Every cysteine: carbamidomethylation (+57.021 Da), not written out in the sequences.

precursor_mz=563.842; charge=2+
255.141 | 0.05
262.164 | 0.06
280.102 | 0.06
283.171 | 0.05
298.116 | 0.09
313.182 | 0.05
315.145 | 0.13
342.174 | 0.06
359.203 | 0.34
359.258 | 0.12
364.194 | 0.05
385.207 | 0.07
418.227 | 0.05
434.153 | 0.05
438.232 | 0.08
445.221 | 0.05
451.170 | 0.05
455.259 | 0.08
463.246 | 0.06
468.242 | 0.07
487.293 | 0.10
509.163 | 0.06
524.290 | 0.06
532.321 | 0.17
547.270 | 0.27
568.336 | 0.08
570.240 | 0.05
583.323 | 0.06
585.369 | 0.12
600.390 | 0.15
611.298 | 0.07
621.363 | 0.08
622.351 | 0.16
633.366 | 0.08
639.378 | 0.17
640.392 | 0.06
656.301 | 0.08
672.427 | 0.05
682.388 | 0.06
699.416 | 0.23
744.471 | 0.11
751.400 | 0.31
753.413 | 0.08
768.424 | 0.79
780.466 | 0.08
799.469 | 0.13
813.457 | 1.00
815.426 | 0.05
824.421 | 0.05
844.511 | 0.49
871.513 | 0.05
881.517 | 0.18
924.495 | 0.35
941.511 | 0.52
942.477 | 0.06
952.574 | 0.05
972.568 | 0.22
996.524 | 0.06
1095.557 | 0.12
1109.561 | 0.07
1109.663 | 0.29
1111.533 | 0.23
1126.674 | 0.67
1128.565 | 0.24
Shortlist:
- [+26.0157]-KQTALAELVK, probability 80%
Peak annotations:
283.171,b2
359.258,y3
385.207,int. ALAE
438.232,b4-NH3
455.259,b4
568.336,b5
621.363,b6-H2O
622.351,b6-NH3
639.378,b6
672.427,y6
751.400,b7-NH3
768.424,b7
844.511,y8
881.517,b8
972.568,y9
1126.674,precursor

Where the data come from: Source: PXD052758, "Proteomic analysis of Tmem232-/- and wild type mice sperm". The sample material stems from Mus musculus. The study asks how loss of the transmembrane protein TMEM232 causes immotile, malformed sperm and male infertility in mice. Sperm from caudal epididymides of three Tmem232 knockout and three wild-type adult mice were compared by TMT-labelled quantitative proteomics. Sample conditions: material: sperm from caudal epididymis; time: 8 weeks old; multiplexed genotypes: Tmem232 knockout and wild type. Proteins were subjected to digestion with trypsin. Instrument of acquisition: timsTOF Pro. The peak lists were processed by MaxQuant, which moves fragments of known charge to their 1+ m/z.